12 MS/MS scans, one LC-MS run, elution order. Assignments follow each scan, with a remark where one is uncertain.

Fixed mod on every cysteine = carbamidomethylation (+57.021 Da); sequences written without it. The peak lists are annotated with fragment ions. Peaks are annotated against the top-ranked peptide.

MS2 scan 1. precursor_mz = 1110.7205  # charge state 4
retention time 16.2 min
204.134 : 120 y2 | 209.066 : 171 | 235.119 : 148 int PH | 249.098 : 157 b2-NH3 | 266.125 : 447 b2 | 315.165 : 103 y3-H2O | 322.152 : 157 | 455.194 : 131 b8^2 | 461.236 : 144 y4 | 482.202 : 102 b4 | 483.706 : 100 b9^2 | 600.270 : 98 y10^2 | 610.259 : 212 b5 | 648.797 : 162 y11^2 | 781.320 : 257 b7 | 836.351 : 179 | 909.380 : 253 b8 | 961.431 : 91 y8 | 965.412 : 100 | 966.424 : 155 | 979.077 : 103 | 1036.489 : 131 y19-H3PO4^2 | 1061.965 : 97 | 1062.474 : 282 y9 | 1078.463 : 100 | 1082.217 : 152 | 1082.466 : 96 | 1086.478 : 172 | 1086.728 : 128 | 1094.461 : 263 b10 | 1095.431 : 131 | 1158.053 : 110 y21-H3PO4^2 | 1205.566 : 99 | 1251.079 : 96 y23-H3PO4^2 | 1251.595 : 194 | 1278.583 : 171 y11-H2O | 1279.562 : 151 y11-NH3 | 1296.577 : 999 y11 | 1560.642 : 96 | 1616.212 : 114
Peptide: HQSEQGNQGQESDSEAEGEDKAAGS(ph)KEHIPHTEQQDQEGK - 0.80

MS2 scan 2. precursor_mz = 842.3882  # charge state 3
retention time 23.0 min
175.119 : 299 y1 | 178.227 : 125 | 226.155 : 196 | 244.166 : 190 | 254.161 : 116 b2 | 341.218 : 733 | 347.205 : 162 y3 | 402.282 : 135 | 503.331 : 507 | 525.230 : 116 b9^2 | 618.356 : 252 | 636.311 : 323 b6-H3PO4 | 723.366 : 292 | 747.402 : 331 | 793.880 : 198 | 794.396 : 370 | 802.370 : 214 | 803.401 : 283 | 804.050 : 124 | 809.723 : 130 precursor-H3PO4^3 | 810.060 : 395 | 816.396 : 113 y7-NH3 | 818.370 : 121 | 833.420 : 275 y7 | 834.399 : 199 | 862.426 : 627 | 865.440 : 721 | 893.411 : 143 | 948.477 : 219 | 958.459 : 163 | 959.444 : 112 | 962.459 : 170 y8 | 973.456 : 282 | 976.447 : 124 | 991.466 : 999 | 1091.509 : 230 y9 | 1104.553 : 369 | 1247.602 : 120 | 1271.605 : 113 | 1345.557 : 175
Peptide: RPQANS(ph)VESEQKEEWGKDTAR - 0.75 / RPQANSVES(ph)EQKEEWGKDTAR - 0.15
The peaks do not settle the modification site.

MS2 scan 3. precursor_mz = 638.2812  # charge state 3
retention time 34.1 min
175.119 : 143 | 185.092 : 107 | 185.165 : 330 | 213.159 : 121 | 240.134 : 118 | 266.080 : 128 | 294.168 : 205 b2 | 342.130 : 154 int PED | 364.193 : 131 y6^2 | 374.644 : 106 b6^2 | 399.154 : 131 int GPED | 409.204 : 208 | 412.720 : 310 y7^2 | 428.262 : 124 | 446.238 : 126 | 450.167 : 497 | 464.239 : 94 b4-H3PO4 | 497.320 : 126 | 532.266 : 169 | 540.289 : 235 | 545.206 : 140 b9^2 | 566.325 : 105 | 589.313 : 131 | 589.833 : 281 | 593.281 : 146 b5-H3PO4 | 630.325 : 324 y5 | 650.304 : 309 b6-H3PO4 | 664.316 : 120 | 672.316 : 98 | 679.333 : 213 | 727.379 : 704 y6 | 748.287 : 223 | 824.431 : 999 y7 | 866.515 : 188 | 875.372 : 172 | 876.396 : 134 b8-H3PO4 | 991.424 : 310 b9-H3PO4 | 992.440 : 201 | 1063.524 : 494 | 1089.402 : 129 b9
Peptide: RHS(ph)TEGPEDPPPWAEK - 0.65 / RHST(ph)EGPEDPPPWAEK - 0.35
The peaks do not settle the modification site.

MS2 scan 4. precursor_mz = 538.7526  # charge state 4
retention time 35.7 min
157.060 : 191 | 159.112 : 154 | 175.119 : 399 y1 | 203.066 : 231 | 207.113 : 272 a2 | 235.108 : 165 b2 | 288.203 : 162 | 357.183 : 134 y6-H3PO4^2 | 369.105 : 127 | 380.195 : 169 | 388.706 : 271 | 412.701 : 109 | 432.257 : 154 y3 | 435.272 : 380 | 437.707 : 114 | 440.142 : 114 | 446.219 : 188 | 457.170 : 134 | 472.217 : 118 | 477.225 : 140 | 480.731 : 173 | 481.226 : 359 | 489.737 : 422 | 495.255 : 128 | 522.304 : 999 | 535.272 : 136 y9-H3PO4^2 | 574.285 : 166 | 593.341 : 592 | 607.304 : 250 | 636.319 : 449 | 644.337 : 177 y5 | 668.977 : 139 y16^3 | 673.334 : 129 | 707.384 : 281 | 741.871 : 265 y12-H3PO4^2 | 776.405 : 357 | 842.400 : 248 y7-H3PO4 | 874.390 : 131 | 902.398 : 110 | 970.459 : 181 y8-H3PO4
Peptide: FSVTHHYLVQES(ph)PDKER - 0.99
Modifications: phosphorylation on S12
Matched intensity: 24%
Bond coverage: 5 of 16
Stretches of unproven order: V3-S12, P13-D14, K15-E16

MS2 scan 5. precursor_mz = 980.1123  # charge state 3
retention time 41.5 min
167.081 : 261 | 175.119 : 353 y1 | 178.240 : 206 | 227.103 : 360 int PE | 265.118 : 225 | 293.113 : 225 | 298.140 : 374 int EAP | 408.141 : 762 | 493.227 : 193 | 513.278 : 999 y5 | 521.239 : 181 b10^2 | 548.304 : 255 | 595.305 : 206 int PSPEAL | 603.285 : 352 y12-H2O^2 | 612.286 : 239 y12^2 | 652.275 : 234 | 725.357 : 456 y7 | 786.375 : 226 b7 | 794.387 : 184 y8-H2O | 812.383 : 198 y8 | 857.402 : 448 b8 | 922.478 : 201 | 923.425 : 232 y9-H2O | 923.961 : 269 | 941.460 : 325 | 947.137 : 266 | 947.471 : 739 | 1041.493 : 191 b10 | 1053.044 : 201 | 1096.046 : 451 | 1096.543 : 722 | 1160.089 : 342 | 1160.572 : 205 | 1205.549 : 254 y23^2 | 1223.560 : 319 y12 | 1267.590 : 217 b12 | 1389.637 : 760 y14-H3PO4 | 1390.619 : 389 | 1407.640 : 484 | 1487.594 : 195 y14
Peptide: TPSKDQEAPSPEALPS(ph)PGQESPDGPSPR - 0.45 / TPSKDQEAPSPEALPSPGQES(ph)PDGPSPR - 0.35 / TPSKDQEAPS(ph)PEALPSPGQESPDGPSPR - 0.05
The peaks do not settle the modification site.

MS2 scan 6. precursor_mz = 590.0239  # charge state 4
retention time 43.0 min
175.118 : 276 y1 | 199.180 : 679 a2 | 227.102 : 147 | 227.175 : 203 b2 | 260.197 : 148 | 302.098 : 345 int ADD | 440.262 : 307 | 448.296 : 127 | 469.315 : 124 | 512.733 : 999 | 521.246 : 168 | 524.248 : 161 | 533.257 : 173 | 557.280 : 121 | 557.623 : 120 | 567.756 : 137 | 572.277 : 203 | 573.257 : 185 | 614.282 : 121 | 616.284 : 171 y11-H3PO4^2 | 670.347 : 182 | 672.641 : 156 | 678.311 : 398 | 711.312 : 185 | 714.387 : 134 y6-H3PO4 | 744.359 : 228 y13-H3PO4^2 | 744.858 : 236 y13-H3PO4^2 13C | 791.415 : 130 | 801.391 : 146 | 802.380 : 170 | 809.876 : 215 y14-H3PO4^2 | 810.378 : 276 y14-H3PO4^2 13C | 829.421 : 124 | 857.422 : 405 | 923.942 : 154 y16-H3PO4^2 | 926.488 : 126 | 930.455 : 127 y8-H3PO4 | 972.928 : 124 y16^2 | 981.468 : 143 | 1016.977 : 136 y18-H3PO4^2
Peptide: IIADDLMKQGDEESENS(ph)VKR - 0.55 / IIADDLMKQGDEES(ph)ENSVKR - 0.35
The peaks do not settle the modification site.

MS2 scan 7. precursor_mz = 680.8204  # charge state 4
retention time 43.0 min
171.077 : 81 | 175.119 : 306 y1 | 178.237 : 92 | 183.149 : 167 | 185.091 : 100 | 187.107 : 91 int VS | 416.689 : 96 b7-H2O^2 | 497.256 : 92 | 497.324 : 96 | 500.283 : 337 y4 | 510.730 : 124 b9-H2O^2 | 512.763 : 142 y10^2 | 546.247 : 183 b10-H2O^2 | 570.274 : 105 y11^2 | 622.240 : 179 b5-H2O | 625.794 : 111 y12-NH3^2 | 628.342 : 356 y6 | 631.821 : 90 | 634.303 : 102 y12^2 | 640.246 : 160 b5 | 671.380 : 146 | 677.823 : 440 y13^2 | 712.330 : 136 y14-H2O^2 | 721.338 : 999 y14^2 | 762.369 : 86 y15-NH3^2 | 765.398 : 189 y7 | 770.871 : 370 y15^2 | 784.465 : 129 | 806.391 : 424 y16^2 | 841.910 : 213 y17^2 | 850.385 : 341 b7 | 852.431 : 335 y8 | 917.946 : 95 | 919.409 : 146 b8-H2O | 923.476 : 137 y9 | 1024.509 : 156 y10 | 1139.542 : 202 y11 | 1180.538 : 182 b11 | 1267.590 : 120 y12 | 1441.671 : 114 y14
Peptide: SRS(ph)QTPLSTAAVSSQDTASHGAPLDR - 0.60 / S(ph)RSQTPLSTAAVSSQDTASHGAPLDR - 0.20 / SRSQT(ph)PLSTAAVSSQDTASHGAPLDR - 0.20
The peaks do not settle the modification site.

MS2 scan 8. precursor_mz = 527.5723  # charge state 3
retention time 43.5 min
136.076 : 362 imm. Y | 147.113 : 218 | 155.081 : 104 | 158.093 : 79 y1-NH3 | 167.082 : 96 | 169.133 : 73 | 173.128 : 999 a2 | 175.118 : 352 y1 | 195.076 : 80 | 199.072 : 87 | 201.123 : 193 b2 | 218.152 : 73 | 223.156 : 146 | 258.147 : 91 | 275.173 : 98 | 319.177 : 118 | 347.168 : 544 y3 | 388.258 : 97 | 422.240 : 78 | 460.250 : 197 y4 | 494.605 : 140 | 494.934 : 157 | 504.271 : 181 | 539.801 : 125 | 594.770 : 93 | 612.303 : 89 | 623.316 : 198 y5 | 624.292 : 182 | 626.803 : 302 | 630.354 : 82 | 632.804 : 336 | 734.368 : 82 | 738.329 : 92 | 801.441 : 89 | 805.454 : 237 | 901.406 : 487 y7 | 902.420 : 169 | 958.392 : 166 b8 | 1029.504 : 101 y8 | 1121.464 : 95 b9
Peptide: SISS(ph)PKYDYLGDR - 0.65 / SIS(ph)SPKYDYLGDR - 0.35
The peaks do not settle the modification site.

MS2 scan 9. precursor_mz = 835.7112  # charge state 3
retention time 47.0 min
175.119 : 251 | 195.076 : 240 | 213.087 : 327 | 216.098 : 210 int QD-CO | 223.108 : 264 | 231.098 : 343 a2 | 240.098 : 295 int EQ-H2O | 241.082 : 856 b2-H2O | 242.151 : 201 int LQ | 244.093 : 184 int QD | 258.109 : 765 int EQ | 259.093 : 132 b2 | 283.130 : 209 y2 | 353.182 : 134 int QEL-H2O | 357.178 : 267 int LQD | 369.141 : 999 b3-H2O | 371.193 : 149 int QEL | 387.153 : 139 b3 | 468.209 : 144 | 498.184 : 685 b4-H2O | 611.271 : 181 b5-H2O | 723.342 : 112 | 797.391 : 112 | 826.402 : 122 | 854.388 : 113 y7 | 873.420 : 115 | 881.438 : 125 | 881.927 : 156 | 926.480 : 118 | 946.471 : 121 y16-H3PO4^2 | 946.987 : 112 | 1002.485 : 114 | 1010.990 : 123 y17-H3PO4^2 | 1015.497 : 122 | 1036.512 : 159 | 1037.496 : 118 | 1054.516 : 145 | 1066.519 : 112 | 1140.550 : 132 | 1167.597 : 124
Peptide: EEQELQDIQS(ph)RSKEQLNSYT - 0.40 / EEQELQDIQSRS(ph)KEQLNSYT - 0.35 / EEQELQDIQSRSKEQLNS(ph)YT - 0.15
The peaks do not settle the modification site.

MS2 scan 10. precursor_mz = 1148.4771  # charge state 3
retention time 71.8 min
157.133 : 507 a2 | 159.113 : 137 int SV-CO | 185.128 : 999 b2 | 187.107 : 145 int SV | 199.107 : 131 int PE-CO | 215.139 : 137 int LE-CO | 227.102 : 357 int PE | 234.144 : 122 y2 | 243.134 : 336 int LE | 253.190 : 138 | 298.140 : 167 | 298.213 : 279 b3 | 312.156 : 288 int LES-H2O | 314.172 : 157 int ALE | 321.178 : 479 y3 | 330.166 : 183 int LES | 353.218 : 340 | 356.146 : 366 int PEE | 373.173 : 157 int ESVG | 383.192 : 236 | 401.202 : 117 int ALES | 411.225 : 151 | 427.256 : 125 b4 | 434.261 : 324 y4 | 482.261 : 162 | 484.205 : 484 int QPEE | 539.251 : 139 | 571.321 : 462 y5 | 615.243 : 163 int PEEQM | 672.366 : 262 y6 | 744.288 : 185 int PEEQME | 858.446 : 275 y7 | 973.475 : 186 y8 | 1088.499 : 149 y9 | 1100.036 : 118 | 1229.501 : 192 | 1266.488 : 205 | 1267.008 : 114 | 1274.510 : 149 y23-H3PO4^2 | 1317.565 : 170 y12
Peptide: IALESVGQPEEQMESGNCS(ph)GGDDDWTHLSSK - 0.45 / IALESVGQPEEQMES(ph)GNCSGGDDDWTHLSSK - 0.40
The peaks do not settle the modification site.

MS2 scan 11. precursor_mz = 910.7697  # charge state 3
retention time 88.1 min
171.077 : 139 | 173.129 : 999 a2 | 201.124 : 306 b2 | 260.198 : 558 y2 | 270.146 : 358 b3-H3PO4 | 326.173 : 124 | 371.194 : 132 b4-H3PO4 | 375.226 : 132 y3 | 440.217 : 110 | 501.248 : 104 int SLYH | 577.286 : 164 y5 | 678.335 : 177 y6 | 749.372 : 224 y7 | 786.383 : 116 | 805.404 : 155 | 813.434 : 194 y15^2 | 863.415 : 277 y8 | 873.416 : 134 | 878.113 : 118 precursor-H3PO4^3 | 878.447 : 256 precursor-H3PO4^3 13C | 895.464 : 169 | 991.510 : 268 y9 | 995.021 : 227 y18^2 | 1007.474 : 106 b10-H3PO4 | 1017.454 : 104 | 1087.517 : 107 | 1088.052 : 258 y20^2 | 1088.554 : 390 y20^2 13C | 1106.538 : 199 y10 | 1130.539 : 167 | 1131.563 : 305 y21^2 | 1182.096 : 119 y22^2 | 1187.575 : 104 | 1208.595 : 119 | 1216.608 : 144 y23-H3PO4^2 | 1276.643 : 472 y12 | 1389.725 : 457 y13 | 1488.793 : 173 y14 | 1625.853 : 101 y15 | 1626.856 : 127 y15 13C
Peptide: SLS(ph)TSGESLYHVLGLDKNATSDDIK - 0.95
Modifications: phosphorylation on S3
Matched intensity: 83%
Bond coverage: 17 of 24
Stretches of unproven order: S1-L2, G6-E7, S8-Y10, G14-L15, S21-D22, I24-K25

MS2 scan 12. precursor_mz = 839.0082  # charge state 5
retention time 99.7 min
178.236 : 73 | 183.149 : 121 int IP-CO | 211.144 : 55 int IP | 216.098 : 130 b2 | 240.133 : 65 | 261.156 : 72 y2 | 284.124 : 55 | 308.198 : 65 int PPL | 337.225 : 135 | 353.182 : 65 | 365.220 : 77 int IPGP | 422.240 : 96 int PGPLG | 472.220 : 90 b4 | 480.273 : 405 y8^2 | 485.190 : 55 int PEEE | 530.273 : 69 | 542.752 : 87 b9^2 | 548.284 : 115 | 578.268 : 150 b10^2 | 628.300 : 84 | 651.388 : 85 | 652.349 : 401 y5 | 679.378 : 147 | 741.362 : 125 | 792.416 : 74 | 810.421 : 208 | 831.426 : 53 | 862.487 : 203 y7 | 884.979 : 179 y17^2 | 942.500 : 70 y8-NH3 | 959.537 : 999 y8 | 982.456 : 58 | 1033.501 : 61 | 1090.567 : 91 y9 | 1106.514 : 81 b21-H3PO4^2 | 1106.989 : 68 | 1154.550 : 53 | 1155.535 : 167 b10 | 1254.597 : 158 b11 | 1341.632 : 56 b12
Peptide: SQQQKPEEEAVSSSQS(ph)PTATEIPGPLGSGLMPPLPFFNK - 0.55 / SQQQKPEEEAVSSS(ph)QSPTATEIPGPLGSGLMPPLPFFNK - 0.15 / SQQQKPEEEAVSS(ph)SQSPTATEIPGPLGSGLMPPLPFFNK - 0.10 / SQQQKPEEEAVSSSQSPT(ph)ATEIPGPLGSGLMPPLPFFNK - 0.05
The peaks do not settle the modification site.

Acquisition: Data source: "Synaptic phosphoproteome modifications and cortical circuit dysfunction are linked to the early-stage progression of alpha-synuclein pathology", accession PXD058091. organism=Mus musculus. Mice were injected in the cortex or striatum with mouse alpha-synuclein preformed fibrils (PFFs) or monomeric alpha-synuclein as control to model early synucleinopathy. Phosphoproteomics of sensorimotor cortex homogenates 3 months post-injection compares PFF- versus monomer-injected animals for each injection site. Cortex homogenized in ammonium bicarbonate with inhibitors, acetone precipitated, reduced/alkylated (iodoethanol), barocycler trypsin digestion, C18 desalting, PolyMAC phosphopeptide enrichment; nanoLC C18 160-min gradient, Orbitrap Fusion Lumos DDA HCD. The protease here was trypsin. Acquired on Orbitrap Fusion Lumos with HCD.